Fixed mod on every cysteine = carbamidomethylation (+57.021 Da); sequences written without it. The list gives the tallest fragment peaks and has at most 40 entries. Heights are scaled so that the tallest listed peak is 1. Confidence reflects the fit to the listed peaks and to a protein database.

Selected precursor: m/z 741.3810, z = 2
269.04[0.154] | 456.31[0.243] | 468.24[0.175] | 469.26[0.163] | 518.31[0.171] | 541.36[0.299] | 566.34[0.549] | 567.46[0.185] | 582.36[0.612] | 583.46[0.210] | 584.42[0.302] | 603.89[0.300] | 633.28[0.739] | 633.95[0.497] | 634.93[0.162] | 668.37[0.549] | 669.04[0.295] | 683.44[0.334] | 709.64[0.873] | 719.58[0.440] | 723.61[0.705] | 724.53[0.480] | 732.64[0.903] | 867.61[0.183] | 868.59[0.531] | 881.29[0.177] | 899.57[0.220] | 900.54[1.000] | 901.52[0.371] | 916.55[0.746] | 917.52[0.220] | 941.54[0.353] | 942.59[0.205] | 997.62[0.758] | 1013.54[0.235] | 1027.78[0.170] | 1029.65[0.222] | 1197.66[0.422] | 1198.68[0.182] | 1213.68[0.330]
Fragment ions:
541.36 y4
900.54 y7
1013.54 y8
1197.66 y10
469.26 b4
582.36 b5
941.54 b8
603.89 b10²⁺
668.37 b11²⁺
732.64 p-H2O²⁺
583.46 b5 M+1
901.52 y7 M+1
942.59 b8 M+1
1198.68 y10 M+1
Proposed peptide: HM(+15.99)ALLPYVK(+8.01)EEQ (0.98)
PTMs: oxidation on M2 and a heavy SILAC label on K9
Bond coverage: 6 of 11
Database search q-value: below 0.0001
Protein match: Small ribosomal subunit protein bS18 (rpsR, A6QE49)
Residues: 69-80
Neutral mass: 1480.747 Da
Order taken from the database: H1-M2, A3-L4, P6-V8, K9-E10

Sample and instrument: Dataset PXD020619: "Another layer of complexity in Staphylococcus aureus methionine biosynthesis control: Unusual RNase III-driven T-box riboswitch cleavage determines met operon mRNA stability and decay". Organism: Staphylococcus aureus subsp. aureus str. Newman. The sample: strain: Newman; material: cells; medium: chemically defined medium without methionine; treatment: methionine addition after methionine deprivation; dose: 10 mM methionine. Enzyme: trypsin. MS2 resolution: low (0.5 m/z tolerance).